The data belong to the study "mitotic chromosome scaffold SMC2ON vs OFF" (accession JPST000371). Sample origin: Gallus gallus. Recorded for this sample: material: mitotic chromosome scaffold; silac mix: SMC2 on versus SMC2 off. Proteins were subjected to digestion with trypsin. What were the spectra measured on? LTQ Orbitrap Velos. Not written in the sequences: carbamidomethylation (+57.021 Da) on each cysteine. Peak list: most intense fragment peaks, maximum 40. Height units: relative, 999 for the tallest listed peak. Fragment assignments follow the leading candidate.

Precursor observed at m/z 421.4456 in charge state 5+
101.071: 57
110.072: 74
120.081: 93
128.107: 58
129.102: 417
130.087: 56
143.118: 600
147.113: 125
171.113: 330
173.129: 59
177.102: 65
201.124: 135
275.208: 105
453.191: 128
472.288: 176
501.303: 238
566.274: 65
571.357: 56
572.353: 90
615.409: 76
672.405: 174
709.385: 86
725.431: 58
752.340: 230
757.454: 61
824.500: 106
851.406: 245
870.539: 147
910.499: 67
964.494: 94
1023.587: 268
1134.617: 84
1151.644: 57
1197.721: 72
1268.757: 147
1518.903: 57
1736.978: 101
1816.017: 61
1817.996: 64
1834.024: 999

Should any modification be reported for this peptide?
None.

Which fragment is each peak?
147.113	y1 +K
275.208	y2 +K
501.303	y4 +PE
757.454	y6 +KQ
870.539	y7 +L
1197.721	y10 +DVI
1268.757	y11 +A
1518.903	y13 +HL
1736.978	y15 +SM
1834.024	y16 +P
1023.587	y18^2 +LV
171.113	b2 +GL
129.102	y1-H2O
130.087	y1-NH3
1816.017	y16-H2O
143.118	a2
453.191	PSMH internal
566.274	PSMHL internal
101.071	Q immonium
110.072	H immonium

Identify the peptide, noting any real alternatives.
GLVPSMHLADVILKQPEKK 99%

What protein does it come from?
Protein RRP5 homolog (PDCD11, A0A8V0ZNQ3), residues 511 to 529.

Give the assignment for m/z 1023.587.
The annotation at m/z 1023.587 is y18^2, which stands for the last 18 residues (LVPSMHLADVILKQPEKK), charge 2+.